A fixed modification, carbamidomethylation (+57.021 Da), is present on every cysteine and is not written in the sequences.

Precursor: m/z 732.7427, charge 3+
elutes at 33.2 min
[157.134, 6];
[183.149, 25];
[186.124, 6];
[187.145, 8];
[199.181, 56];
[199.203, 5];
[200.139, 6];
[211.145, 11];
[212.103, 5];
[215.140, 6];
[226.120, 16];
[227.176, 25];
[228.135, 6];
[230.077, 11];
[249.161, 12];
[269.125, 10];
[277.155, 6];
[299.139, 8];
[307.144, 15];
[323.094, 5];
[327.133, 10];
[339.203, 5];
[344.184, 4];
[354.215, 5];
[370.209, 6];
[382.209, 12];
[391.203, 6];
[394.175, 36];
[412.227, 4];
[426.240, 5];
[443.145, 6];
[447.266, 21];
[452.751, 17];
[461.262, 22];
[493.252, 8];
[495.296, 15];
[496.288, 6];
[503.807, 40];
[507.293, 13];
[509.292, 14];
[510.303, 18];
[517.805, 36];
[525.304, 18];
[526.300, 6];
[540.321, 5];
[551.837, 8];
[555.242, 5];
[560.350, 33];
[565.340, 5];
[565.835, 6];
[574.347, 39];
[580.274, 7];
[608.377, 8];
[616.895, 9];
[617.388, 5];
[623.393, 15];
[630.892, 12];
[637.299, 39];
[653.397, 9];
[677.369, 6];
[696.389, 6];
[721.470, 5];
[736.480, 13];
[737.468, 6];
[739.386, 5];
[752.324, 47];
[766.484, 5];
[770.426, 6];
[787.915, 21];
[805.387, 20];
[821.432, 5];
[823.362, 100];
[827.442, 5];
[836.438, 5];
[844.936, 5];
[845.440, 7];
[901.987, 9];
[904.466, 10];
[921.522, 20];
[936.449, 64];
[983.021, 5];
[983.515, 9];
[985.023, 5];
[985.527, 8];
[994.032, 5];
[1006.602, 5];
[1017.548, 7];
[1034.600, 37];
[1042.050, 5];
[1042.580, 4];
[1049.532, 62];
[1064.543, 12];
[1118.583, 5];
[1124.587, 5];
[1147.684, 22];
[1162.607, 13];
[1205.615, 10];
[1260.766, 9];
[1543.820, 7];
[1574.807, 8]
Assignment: LPQSVKPGNIILIADGSVSCK
Probability correct: 99%
Molecular formula: C96H166N26O30S
Theoretical neutral mass: 2195.1984 Da
Precursor error: +3.6 ppm
Cleavages seen: 15 of 20
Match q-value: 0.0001
Measured neutral mass: 2195.206 Da
Interpreted peaks: 183.149 -> a2; 199.181 -> internal II-CO; 200.139 -> internal NI-CO; 211.145 -> b2; 226.120 -> internal PQ; 227.176 -> internal II; 228.135 -> internal NI; 269.125 -> internal PGN; 307.144 -> y2; 339.203 -> b3; 382.209 -> internal PGNI; 394.175 -> y3; 426.240 -> b4; 452.751 -> b9-NH3++; 461.262 -> b9++; 495.296 -> internal PGNII; 507.293 -> b5-H2O; 509.292 -> b10-NH3++; 517.805 -> b10++; 525.304 -> b5; 565.340 -> b11-H2O++; 565.835 -> b11-NH3++; 574.347 -> b11++; 580.274 -> y5; 608.377 -> internal PGNIIL; 630.892 -> b12++; 637.299 -> y6; 653.397 -> b6; 752.324 -> y7; 823.362 -> y8; 921.522 -> b9; 936.449 -> y9; 985.023 -> y19-NH3++; 985.527 -> y19-NH3++ M+1; 1006.602 -> a10; 1034.600 -> b10; 1049.532 -> y10; 1147.684 -> b11; 1162.607 -> y11; 1260.766 -> b12; 1543.820 -> y15

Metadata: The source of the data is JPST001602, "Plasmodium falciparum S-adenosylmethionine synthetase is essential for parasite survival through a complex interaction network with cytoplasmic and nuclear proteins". The sample: organism: Plasmodium falciparum; strain: NF54; extract: streptavidin pull-down of biotinylated proteins; method: nanoLC-MS/MS Orbitrap Exploris 480 DDA positive mode. The digestion used trypsin. These are HCD spectra.